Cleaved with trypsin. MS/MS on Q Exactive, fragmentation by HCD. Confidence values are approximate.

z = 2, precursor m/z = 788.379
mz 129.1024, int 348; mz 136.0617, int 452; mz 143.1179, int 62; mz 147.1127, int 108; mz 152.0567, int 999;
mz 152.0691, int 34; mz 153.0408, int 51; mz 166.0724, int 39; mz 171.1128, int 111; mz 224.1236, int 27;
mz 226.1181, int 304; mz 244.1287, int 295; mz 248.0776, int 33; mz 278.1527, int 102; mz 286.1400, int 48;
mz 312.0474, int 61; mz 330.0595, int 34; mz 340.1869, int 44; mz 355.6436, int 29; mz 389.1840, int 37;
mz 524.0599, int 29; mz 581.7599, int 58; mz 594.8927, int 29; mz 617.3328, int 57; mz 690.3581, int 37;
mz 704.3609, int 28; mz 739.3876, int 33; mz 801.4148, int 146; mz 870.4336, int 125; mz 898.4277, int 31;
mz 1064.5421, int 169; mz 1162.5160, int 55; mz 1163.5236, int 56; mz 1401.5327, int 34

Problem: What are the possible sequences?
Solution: AVDKPPS[+79.9663]PSPIEMK
Est. probability: 0.99
Other possibilities: n/a

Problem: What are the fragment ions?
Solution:
y(1)-H2O	129.1024
y(10)-H3PO4	1064.5421
y(7)	801.4148
y(8)-H3PO4	870.4336
b(2)	171.1128
y(1)	147.1127
y(2)	278.1527
a(2)	143.1179
y(10)^2	581.7599
y(5)	617.3328
y(10) iso1	1163.5236
y(10)	1162.5160
b(3)	286.1400
internal PIE	340.1869
y(3)-H2O	389.1840
p-H3PO4^2	739.3876
y(6)	704.3609